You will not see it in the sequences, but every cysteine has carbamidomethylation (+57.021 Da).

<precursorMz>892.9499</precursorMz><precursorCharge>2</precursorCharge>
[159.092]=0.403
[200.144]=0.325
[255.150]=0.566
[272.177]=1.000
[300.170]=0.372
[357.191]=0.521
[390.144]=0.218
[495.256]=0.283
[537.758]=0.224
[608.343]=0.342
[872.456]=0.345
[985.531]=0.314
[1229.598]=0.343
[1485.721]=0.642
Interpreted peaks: 159.092 Imm-W; 272.177 a2; 300.170 b2; 357.191 b3; 495.256 y4; 608.343 y5; 872.456 y7; 985.531 y8; 1485.721 y13
Proposed peptide: WLGAENELTYINSFK
Match confidence: 90%
Elemental formula: C83H121N19O25
Precursor error: +4.0 ppm
Cleavages seen: 6 of 14
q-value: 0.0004
Precursor neutral mass: 1783.885 Da

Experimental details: Proteolysis: trypsin. Peptides were fragmented with HCD.